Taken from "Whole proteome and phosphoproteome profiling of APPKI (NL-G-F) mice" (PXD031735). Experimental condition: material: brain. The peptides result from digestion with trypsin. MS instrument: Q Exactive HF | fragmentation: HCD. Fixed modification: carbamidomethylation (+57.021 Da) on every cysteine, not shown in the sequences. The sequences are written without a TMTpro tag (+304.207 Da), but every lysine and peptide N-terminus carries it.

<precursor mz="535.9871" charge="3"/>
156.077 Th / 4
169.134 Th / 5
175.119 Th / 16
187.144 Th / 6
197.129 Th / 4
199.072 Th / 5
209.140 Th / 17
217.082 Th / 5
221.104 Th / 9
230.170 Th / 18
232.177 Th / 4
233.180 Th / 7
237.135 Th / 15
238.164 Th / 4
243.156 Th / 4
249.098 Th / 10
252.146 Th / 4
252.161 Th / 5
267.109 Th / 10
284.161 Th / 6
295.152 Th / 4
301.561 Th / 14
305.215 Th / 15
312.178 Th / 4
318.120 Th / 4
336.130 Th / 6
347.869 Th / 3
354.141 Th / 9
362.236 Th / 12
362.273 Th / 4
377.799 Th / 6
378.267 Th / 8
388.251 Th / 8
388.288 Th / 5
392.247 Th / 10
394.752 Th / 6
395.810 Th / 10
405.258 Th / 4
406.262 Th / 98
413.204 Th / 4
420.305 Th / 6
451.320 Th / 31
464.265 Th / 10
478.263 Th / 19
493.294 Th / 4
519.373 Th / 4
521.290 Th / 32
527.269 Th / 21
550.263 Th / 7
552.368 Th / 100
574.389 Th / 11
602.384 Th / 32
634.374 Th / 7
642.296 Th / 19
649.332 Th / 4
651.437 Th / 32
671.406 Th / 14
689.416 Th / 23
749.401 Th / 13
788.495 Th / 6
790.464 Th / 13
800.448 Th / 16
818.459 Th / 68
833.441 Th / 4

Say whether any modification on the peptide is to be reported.
Modifications to report: none.

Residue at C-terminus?
Lysine, symbol K.

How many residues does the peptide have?
Length: 9 residues.

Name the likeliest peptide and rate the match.
  TPVSEHVTK (prob. 0.99)

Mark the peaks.
int PV-CO 169.13 | int PV 197.13 | int SE-H2O 199.07 | int HV-CO 209.14 | int SE 217.08 | int HV 237.14 | int EH-H2O 249.10 | int EH 267.11 | int PVS 284.16 | tag ion 305.22 | int SEH-H2O 336.13 | int SEH 354.14 | a1 378.27 | y4^2 394.75 | b1 406.26 | int PVSE 413.20 | y1 451.32 | b6^2 478.26 | int PVSEH 550.26 | y2 552.37 | a3 574.39 | b3 602.38 | int PVSEHV 649.33 | y3 651.44 | b4-H2O 671.41 | b4 689.42 | y4 788.50 | a5 790.46 | b5-H2O 800.45 | b5 818.46
Likely co-fragmented peptide: SELDTIDSQHR (3+, m/z 535.61): y1 175.12 | y2 312.18 | b2 521.29 | y4 527.27 | b3 634.37 | y5 642.30 | b4 749.40